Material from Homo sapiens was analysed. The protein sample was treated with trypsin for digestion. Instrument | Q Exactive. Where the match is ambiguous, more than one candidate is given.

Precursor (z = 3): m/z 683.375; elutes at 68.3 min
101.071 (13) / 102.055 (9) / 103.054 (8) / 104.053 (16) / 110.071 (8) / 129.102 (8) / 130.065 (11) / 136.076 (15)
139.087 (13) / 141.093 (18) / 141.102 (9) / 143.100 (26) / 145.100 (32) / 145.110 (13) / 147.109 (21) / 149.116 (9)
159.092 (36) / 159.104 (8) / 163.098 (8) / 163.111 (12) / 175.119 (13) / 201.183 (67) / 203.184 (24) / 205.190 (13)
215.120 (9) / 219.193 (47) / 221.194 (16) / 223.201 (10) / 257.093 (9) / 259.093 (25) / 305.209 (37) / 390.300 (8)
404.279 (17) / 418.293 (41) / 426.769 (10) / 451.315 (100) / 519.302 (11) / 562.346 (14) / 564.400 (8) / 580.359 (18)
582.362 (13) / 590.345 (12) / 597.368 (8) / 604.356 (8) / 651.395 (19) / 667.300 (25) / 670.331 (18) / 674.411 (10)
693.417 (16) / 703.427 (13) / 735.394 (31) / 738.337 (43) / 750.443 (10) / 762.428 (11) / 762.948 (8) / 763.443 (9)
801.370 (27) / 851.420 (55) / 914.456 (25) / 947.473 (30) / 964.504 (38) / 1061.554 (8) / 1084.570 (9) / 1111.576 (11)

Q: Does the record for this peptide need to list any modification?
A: Yes. Mods: an iTRAQ 8-plex tag on the N-terminus, carbamidomethylation on C2 and an iTRAQ 8-plex tag on K12.

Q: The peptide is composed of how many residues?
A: It has 12 residues.

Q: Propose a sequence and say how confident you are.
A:
1) (+304.21)-SC(+57.02)DALLFMLNQK(+304.21): 0.99

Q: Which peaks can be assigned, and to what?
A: 451.315 [y1], 693.417 [y3], 667.300 [b3], 738.337 [b4], 851.420 [b5], 964.504 [b6], 1111.576 [b7], 562.346 [y2-17], 101.071 [imm(Q)], 104.053 [imm(M)]
Further peaks fit a co-eluting peptide: (+304.21)-YSDMIVAAIQAEK(+304.21), charge 3, m/z 683.05; its peaks: 580.359 [y2], 651.395 [y3], 670.331 [b3], 801.370 [b4], 914.456 [b5]